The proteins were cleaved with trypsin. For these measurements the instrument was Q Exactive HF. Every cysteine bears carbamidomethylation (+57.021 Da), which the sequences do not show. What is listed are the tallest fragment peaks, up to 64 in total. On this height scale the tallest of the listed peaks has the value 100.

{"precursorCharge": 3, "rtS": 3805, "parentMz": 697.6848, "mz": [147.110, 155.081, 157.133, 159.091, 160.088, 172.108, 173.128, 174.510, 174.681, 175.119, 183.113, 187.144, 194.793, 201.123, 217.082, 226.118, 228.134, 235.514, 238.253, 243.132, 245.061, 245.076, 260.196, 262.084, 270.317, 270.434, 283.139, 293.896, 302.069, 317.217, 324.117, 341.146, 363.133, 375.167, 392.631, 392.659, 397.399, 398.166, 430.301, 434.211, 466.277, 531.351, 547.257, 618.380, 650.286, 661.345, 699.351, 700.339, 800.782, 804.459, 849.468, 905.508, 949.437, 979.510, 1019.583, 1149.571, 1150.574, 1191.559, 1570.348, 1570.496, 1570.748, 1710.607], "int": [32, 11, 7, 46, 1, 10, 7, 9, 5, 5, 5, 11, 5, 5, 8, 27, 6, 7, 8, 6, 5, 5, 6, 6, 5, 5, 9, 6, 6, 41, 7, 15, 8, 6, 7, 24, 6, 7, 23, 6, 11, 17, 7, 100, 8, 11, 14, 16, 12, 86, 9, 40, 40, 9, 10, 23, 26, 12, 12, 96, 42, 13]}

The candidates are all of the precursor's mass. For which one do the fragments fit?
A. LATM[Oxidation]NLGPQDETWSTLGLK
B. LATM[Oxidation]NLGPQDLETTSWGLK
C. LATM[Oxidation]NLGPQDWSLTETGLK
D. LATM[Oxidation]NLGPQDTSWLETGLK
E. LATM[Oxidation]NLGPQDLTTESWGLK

Option A.

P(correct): 99%
Ions assigned: 618.380 y6, 804.459 y7, 159.091 imm W, 317.217 y3, 905.508 y8, 147.110 y1, 226.118 PQ internal, 1150.574 y10 13C, 430.301 y4, 1149.571 y10, 531.351 y5, 700.339 b7-NH3, 341.146 PQD internal, 699.351 b7-H2O, 155.081 GP internal, 283.139 GPQ internal, 217.082 DE-CO internal, 363.133 TM[Oxidation]N internal, 547.257 b5, 398.166 GPQD internal, 157.133 a2, 228.134 NL internal, 375.167 M[Oxidation]NL internal, 260.196 y2, 262.084 M[Oxidation]N internal, 245.076 DE internal